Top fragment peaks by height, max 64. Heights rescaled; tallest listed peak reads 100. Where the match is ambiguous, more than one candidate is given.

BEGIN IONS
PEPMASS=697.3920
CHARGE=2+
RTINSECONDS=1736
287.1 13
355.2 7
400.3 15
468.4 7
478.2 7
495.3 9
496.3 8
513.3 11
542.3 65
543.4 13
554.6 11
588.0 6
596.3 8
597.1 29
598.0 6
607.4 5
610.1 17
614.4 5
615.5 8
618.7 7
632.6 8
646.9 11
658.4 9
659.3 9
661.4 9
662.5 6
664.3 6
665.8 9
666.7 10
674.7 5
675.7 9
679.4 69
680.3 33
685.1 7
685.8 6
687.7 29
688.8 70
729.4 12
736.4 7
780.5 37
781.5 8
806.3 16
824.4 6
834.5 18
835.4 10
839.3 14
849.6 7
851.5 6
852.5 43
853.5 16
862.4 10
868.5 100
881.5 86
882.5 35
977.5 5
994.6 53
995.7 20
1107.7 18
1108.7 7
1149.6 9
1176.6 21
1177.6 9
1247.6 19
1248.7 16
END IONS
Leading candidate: TGQLLTTHPNIAK
Estimated probability: 99%
Calculated mass: 1392.7725 Da
Error: -2.2 ppm
Backbone bonds with an ion: 9 of 12
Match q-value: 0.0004
Neutral mass: 1392.769 Da
Order taken from the database: G2-Q3, P9-I11
Ion assignments:
881.5 → y8
688.8 → p-H2O(2+)
679.4 → y6
542.3 → y5
994.6 → y9
852.5 → b8
780.5 → y7
882.5 → y8 13C
680.3 → y6 13C
1176.6 → b11
995.7 → y9 13C
1247.6 → b12
834.5 → b8-H2O
1107.7 → y10
853.5 → b8 13C
1248.7 → b12 13C
400.3 → b4
287.1 → b3
543.4 → y5 13C
513.3 → b5
554.6 → y10(2+)
646.9 → y12(2+)
661.4 → y6-H2O
495.3 → b5-H2O
1177.6 → b11 13C
781.5 → y7 13C
596.3 → b6-H2O
1108.7 → y10 13C
824.4 → a8
977.5 → y9-NH3
614.4 → b6

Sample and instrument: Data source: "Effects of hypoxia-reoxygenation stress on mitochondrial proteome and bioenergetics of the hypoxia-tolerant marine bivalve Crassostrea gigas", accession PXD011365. The sample derives from Magallana gigas. Sample conditions: material: gill mitochondria. The protease used was trypsin. The technique used to fragment the peptides was CID. Fragment tolerance: 0.5 m/z.